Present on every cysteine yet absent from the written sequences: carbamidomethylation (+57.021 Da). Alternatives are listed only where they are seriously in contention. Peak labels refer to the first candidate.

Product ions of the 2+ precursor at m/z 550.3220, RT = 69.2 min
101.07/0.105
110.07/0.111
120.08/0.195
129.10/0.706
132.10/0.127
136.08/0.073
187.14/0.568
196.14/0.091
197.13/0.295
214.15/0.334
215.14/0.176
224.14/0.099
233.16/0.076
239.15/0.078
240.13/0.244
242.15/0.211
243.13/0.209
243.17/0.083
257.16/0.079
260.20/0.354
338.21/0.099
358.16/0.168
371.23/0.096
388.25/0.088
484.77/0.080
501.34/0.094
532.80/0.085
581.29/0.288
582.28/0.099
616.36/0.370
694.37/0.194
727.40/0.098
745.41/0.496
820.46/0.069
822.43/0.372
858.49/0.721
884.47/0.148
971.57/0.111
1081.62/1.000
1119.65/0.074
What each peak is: 858.49 [y7] | 745.41 [y6] | 822.43 [b7-H2O] | 616.36 [y5] | 260.20 [y2] | 214.15 [a2] | 581.29 [b5-H2O] | 242.15 [b2] | 243.13 [LE internal] | 694.37 [b6-H2O] | 215.14 [LE-CO internal] | 358.16 [LED internal] | 132.10 [y1] | 971.57 [y8] | 101.07 [a1] | 224.14 [b2-H2O] | 582.28 [b5-NH3] | 338.21 [b3-NH3] | 727.40 [y6-H2O] | 371.23 [y3-NH3] | 501.34 [y4] | 388.25 [y3] | 243.17 [y2-NH3] | 484.77 [b8++] | 257.16 [QK internal]
Likeliest peptide: QLLEDIQKL
Assignment confidence: very strong, 99%
Modified residues: none | Elemental formula: C49H86N12O16 | Theoretical neutral mass: 1098.6285 Da | Matched intensity: 57% | Bond coverage: 8 of 8 | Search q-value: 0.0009 | From protein: Cytohesin-4 (CYTH4, Q9UIA0) | Location: 28-36

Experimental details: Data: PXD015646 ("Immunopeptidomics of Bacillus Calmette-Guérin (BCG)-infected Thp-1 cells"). Sample conditions: organism: Homo sapiens infected with Mycobacterium bovis BCG; strain: THP-1; material: macrophage-like cells (PMA-differentiated); treatment: infection with BCG-GFP; extract: HLA class I-bound peptides (W6/32 immunoprecipitation); fraction: pooled even HPLC fractions. These peptides were analyzed without prior protease digestion. Mass spectrometer: Orbitrap Fusion Lumos.